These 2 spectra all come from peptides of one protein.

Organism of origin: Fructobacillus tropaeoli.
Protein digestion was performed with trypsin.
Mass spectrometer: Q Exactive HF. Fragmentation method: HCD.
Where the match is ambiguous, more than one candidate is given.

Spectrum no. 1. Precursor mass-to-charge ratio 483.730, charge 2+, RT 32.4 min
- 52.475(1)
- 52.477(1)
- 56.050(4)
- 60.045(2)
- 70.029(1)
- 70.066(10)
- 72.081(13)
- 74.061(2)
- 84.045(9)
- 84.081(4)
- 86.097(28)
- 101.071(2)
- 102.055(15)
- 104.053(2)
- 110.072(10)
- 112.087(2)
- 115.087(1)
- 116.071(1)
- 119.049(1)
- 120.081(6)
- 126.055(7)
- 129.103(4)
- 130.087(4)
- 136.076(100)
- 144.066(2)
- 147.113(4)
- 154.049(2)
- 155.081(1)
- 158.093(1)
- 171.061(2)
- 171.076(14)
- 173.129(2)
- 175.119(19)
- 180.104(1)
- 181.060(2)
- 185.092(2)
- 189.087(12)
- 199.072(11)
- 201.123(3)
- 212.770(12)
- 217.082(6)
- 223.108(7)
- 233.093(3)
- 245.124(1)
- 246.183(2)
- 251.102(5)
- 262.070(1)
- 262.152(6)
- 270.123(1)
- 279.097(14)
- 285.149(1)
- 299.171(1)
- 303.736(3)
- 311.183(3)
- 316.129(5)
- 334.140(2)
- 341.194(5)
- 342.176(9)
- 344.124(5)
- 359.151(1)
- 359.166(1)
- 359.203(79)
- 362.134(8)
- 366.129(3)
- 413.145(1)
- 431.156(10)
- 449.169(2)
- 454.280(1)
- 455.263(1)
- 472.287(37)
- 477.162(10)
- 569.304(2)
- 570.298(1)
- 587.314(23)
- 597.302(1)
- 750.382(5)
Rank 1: ESYDLPSR
Probability: 99%
Close rivals: none in contention
Fragment assignments: 175.119 is y1, 262.152 is y2, 359.203 is y3, 472.287 is y4, 587.314 is y5, 750.382 is y6, 217.082 is b2, 158.093 is y1-17, 245.124 is y2-17, 341.194 is y3-18, 342.176 is y3-17, 454.280 is y4-18, 455.263 is y4-17, 569.304 is y5-18, 199.072 is b2-18, 362.134 is b3-18, 477.162 is b4-18, 102.055 is a1, 189.087 is a2, 185.092 is internal PS, 223.108 is internal SY-28, 233.093 is internal SY-18, 251.102 is internal SY, 279.097 is internal YD, 366.129 is internal SYD, 60.045 is imm S, 70.066 is imm P, 84.045 is imm E-18, 86.097 is imm L/I, 112.087 is imm R-17, 136.076 is imm Y

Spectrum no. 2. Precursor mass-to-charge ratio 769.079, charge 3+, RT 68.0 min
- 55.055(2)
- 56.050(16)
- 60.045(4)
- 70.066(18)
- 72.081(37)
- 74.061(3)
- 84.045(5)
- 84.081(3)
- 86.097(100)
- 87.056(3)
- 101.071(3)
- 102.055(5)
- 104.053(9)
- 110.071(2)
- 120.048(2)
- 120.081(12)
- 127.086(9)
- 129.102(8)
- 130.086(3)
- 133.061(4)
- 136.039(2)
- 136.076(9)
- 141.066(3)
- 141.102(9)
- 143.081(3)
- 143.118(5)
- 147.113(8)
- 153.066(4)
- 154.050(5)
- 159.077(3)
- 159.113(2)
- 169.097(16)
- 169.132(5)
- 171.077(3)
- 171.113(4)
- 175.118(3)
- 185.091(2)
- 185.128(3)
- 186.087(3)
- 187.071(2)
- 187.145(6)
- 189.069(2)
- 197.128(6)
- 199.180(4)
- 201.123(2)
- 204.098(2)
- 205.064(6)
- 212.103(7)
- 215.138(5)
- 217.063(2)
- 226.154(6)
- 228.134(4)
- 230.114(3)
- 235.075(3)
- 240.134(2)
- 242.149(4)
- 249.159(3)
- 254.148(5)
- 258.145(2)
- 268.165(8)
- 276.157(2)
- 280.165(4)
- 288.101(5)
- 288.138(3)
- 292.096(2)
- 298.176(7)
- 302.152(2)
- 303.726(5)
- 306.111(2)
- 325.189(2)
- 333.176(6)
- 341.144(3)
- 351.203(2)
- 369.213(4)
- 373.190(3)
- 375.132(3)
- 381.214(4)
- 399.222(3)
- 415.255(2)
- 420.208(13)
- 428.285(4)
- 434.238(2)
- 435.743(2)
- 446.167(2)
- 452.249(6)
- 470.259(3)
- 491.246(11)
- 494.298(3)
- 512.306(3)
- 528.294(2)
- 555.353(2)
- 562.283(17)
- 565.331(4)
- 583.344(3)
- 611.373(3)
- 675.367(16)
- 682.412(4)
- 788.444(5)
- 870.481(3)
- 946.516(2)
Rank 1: APVTTIVMGLAASM[Oxidation]GTIIAASGEK
Probability: 95%
Close rivals: none in contention
Fragment assignments: 147.113 is y1, 74.061 is y1^2, 276.157 is y2, 333.176 is y3, 420.208 is y4, 491.246 is y5, 562.283 is y6, 675.367 is y7, 788.444 is y8, 946.516 is y10, 169.097 is b2, 268.165 is b3, 369.213 is b4, 470.259 is b5, 583.344 is b6, 682.412 is b7, 870.481 is b9, 129.102 is y1-18, 130.086 is y1-17, 258.145 is y2-18, 351.203 is b4-18, 452.249 is b5-18, 565.331 is b6-18, 141.102 is a2, 555.353 is a6, 141.066 is internal AS-18, 143.081 is internal AA, 143.118 is internal GL-28, 159.077 is internal AS, 169.132 is internal PV-28, 171.113 is internal GL, 185.128 is internal LA, 187.071 is internal GE, 187.145 is internal TI-28, 189.069 is internal MG, 197.128 is internal PV, 201.123 is internal VT, 205.064 is internal M[Oxidation]G, 212.103 is internal AAS-18, 215.138 is internal TI, 217.063 is internal SM[Oxidation]-18, 230.114 is internal AAS, 235.075 is internal SM[Oxidation], 242.149 is internal GLA, 280.165 is internal PVT-18, 288.101 is internal ASM[Oxidation]-18, 288.138 is internal VMG, 292.096 is internal SM[Oxidation]G, 298.176 is internal PVT, 302.152 is internal MGL, 306.111 is internal ASM[Oxidation], 373.190 is internal MGLA, 399.222 is internal PVTT, 415.255 is internal VTTI, 512.306 is internal PVTTI, 611.373 is internal PVTTIV, 60.045 is imm S, 70.066 is imm P, 72.081 is imm V, 84.045 is imm E-18, 84.081 is imm K-17, 86.097 is imm L/I, 102.055 is imm E, 104.053 is imm M

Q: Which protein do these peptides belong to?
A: ATP-dependent Clp protease proteolytic subunit (clpP, A0A3F3HBV8).

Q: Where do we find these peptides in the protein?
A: ESYDLPSR (14-21), APVTTIVMGLAASMGTIIAASGEK (84-107).

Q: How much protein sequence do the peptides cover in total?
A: Sequence coverage: 32/202 residues, 16%.